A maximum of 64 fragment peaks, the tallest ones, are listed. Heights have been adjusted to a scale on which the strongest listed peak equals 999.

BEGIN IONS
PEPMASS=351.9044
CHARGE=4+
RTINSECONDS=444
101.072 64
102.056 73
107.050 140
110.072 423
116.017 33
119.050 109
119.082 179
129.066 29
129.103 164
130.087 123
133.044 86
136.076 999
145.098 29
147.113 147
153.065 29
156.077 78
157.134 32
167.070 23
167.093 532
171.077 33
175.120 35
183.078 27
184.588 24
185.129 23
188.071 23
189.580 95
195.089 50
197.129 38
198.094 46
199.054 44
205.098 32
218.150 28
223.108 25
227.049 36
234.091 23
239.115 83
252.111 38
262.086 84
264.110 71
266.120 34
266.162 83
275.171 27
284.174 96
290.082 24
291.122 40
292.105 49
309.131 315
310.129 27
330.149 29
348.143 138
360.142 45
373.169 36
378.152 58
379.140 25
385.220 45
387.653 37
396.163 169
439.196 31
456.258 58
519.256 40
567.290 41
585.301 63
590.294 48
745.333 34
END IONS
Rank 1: [Carbamidomethyl]-HNSYTC[Carbamidomethyl]EATHK
Est. probability: 0.50
Alternatives: H[Carbamidomethyl]NSYTC[Carbamidomethyl]EATHK (0.35)
The site of the modification is ambiguous.
Assignments, taking the likeliest candidate: 102.056 imm. E; 110.072 imm. H; 129.103 y1-H2O; 130.087 y1-NH3; 133.044 imm. C(cam); 136.076 imm. Y; 147.113 y1; 167.093 a1; 189.580 b3-H2O++; 195.089 b1; 234.091 TC[Carbamidomethyl]-CO internal; 239.115 TH internal; 262.086 TC[Carbamidomethyl] internal; 266.162 y2-H2O; 284.174 y2; 290.082 C[Carbamidomethyl]E internal; 291.122 b2-H2O; 292.105 b2-NH3; 309.131 b2; 373.169 y6++; 378.152 b3-H2O; 379.140 b3-NH3; 385.220 y3; 396.163 b3; 439.196 EATH internal; 456.258 y4; 567.290 y5-H2O; 585.301 y5; 745.333 y6

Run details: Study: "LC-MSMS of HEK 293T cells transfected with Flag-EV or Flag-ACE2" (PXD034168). This one is from Homo sapiens. Affinity purification–mass spectrometry to identify proteins interacting with the SARS-CoV-2 entry receptor ACE2. HEK293T cells were transfected with Flag-tagged ACE2 or Flag empty vector, lysates were immunoprecipitated with anti-FLAG beads, and the whole gel lane was analysed in two replicates per condition. Conditions of this sample: strain: HEK293T; material: cell lysate; genotype: Flag empty vector; treatment: bait: none (Flag empty vector control); extract: anti-FLAG M2 immunoprecipitation, whole gel lane. Enzyme: trypsin. Data were collected with HCD fragmentation on Q Exactive HF.